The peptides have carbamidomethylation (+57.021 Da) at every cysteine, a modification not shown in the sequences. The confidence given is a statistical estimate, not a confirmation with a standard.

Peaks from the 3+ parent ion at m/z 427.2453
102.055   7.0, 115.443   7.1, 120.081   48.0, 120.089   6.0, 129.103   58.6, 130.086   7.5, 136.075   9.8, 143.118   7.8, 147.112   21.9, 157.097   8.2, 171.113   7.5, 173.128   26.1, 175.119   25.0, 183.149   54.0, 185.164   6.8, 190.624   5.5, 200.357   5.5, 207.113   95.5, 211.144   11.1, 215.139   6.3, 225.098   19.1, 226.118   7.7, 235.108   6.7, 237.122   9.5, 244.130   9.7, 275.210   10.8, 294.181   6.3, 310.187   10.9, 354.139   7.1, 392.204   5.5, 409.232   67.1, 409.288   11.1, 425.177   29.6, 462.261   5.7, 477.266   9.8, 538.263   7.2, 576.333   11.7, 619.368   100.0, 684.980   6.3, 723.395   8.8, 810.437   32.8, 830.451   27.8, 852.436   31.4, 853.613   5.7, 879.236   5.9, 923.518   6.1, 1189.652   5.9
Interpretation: IGVSISFVSDKK
Estimated confidence: secure, 99%
Observed mass: 1278.714 Da
Peaks accounted for:
102.055   7.0 (?), 115.443   7.1 (?), 120.081   48.0 (imm F), 120.089   6.0 (?), 129.103   58.6 (y1-H2O+), 130.086   7.5 (y1-NH3+), 136.075   9.8 (?), 143.118   7.8 (a2+), 147.112   21.9 (y1+), 157.097   8.2 (?), 171.113   7.5 (b2+), 173.128   26.1 (?), 175.119   25.0 (?), 183.149   54.0 (?), 185.164   6.8 (?), 190.624   5.5 (?), 200.357   5.5 (?), 207.113   95.5 (?), 211.144   11.1 (?), 215.139   6.3 (?), 225.098   19.1 (?), 226.118   7.7 (int GVS-H2O), 235.108   6.7 (?), 237.122   9.5 (?), 244.130   9.7 (int GVS), 275.210   10.8 (y2+), 294.181   6.3 (?), 310.187   10.9 (?), 354.139   7.1 (?), 392.204   5.5 (?), 409.232   67.1 (?), 409.288   11.1 (?), 425.177   29.6 (?), 462.261   5.7 (y8++), 477.266   9.8 (y4+), 538.263   7.2 (?), 576.333   11.7 (y5+), 619.368   100.0 (?), 684.980   6.3 (?), 723.395   8.8 (y6+), 810.437   32.8 (y7+), 830.451   27.8 (?), 852.436   31.4 (?), 853.613   5.7 (?), 879.236   5.9 (?), 923.518   6.1 (y8+), 1189.652   5.9 (?)

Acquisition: The sample originates from Verticillium dahliae JR2. Conditions of this sample: strain: JR2; material: mycelium; medium: potato dextrose medium; time: 72 h growth; extract: GFP-Trap affinity pull-down. Digestion enzyme: trypsin. The data come from Q Exactive HF. Fragment peaks have been charge-reduced to 1+ wherever their charge could be determined.